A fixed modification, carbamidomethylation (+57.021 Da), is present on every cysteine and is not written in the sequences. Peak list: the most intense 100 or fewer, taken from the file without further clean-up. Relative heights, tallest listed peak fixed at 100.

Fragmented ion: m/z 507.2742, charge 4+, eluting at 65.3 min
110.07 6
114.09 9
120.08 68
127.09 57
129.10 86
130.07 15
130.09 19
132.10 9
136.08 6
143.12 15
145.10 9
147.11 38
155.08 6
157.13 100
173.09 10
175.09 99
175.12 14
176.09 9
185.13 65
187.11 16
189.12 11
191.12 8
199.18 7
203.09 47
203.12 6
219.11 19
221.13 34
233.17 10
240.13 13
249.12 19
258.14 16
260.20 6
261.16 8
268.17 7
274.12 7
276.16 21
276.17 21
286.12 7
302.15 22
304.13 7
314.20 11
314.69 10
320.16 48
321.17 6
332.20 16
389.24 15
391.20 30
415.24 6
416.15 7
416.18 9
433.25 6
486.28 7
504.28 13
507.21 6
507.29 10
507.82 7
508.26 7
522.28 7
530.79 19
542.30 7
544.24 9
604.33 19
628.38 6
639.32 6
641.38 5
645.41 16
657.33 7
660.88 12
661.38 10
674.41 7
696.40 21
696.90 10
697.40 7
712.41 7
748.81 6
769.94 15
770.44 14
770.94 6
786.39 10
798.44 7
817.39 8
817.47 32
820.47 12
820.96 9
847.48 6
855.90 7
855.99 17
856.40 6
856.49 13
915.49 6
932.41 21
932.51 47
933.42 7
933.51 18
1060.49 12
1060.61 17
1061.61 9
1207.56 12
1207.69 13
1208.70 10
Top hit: LAMATFALFKDGDQKLEK [0.90]
Formula: C92H148N22O27S; Mass error: +3.5 ppm; Intensity explained: 37%; Bonds covered: 4 of 17; From protein: Steroid 17-alpha-hydroxylase/17,20 lyase (CYP17A1, P05093); Organism: Homo sapiens; Residues the ladder does not order: L1-A2, M3-K15
Marked peaks:
* 120.08 = imm F
* 129.10 = y1-H2O
* 130.07 = y2-NH3^2
* 130.09 = y1-NH3
* 147.11 = y1
* 157.13 = a2
* 185.13 = b2
* 258.14 = y2-H2O
* 274.12 = int AMA
* 276.16 = y2
* 286.12 = int MAT-H2O
* 302.15 = int ATF-H2O
* 304.13 = int MAT
* 314.20 = y5-H2O^2
* 314.69 = y5-NH3^2
* 320.16 = int ATF
* 321.17 = int ATF M+1
* 332.20 = int FAL
* 389.24 = y3
* 391.20 = int FKD
* 504.28 = int LFKD

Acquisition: Organism of origin: Homo sapiens. The sample: clinical group: histologically normal; time: adult; material: adrenal gland; extract: SDS-PAGE gel protein fractionation; method: gel fractionation, LTQ Orbitrap Elite; fraction: 14. For digestion, trypsin was used. For these spectra the fragmentation method was HCD.